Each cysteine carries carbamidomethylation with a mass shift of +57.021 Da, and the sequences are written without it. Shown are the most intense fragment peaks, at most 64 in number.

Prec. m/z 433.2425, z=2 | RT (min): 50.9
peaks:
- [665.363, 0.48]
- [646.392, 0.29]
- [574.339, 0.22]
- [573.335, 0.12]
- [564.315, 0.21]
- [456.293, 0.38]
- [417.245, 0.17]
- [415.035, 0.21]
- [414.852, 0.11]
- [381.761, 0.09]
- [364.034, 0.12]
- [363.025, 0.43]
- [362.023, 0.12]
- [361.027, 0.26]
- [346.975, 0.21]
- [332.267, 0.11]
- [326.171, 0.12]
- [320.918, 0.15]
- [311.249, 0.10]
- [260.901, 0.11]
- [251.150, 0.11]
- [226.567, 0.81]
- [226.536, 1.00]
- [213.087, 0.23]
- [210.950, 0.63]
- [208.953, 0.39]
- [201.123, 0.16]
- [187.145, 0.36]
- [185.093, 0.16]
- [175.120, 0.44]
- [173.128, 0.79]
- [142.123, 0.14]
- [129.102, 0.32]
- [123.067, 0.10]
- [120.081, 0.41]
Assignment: SLTFLER
Confidence in the match: high
Close rivals: none
Formula: C39H64N10O12; Calculated monoisotopic mass: 864.4705 Da; Mass error: -0.1 ppm; Intensity explained: 26%; Cleavages seen: 4 of 6; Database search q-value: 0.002; Source protein: F-box domain-containing protein (FOMPIDRAFT_1085927, S8E904); Measured neutral mass: 864.470 Da
What each peak is:
  120.081 Imm-F
  173.128 a2
  175.120 y1
  201.123 b2
  417.245 y3
  564.315 y4
  665.363 y5

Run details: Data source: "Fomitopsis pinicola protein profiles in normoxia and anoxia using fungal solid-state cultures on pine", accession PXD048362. Sampled organism(s): Fomitopsis pinicola. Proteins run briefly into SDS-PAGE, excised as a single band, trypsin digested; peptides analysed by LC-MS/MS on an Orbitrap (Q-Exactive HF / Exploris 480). The proteins underwent trypsin digestion. Which instrument? Orbitrap Exploris 480.